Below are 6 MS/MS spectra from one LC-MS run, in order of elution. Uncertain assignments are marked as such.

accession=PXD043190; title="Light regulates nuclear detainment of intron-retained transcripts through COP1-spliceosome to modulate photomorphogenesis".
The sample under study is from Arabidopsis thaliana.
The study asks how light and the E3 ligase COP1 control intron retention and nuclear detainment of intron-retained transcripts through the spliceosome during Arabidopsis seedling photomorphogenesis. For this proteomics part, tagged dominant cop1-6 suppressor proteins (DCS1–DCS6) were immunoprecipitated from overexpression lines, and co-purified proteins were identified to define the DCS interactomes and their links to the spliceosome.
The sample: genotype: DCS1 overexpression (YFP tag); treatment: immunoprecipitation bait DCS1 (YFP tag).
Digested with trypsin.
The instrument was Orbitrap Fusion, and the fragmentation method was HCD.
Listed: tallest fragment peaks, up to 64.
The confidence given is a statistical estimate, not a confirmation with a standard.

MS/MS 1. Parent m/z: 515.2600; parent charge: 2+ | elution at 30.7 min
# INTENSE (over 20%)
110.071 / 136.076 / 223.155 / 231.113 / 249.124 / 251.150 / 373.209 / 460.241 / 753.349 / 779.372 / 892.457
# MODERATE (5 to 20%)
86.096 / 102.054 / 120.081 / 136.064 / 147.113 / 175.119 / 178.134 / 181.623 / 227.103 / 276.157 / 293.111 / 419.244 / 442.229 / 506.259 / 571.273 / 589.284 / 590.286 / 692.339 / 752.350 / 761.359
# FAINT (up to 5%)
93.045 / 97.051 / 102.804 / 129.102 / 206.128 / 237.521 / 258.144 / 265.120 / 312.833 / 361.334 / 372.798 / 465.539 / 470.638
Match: unidentified

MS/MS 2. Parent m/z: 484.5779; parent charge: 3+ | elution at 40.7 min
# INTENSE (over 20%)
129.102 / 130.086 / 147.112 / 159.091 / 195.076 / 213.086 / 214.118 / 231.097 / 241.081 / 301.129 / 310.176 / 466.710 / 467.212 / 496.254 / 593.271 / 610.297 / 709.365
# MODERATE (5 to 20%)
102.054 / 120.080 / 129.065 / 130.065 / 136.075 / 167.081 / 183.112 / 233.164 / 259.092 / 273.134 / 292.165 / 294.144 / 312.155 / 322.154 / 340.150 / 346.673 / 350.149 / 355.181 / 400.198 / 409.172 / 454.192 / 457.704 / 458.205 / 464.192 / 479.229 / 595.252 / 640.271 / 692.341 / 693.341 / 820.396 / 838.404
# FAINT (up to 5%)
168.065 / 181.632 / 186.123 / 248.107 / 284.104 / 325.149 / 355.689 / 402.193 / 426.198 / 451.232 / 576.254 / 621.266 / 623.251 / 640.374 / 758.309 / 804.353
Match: no peptide assigned

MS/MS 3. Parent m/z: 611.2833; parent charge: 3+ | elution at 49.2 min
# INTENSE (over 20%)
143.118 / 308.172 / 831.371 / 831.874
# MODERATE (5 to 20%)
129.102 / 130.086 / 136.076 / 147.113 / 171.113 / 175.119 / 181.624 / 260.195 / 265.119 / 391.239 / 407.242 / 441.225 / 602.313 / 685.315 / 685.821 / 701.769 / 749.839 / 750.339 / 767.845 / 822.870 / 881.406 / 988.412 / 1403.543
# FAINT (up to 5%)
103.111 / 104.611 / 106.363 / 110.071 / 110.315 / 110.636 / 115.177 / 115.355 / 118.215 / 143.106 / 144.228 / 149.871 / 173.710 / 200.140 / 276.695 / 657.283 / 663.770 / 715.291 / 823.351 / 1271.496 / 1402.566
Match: unknown

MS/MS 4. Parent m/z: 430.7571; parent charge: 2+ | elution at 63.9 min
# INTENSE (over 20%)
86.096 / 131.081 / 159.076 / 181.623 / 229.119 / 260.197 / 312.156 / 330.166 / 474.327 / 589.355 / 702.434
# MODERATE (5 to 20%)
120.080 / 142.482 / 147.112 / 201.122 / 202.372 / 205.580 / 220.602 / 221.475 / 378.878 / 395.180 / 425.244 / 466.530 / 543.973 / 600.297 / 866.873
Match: SAIDTLLK, highly likely, 90%
Annotated peaks:
immonium L/I: 86.096
a2: 131.081
y1: 147.112
b2: 159.076
int ID-CO: 201.122
int ID: 229.119
y2: 260.197
int IDT-H2O: 312.156
int IDT: 330.166
y4: 474.327
y5: 589.355
y6: 702.434

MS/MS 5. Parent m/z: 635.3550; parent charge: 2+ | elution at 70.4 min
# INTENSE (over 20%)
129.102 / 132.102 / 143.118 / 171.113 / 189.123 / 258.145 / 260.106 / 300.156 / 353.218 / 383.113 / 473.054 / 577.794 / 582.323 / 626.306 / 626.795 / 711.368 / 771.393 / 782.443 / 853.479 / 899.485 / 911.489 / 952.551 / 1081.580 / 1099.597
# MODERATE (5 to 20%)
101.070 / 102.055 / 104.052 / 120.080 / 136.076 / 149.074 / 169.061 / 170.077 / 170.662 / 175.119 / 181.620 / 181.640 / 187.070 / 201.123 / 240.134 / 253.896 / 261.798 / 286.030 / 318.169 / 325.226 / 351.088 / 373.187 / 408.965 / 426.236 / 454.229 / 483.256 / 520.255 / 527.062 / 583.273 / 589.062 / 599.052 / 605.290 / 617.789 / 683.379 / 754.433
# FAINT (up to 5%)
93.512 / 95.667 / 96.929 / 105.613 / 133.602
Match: not identified

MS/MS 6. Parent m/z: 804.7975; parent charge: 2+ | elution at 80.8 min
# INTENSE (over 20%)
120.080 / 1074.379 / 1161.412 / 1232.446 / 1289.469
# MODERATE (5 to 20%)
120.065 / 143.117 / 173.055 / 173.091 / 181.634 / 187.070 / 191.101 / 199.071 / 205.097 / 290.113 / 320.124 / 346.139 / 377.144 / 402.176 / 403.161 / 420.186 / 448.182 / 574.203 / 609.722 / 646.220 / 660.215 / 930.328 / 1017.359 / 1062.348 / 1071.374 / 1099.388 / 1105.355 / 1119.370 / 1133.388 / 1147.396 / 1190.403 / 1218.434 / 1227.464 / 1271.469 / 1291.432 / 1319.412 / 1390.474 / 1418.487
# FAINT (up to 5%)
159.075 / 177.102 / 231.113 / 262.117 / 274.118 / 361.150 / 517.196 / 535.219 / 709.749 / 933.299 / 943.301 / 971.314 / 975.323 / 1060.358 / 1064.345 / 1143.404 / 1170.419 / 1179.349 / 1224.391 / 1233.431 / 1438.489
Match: not identified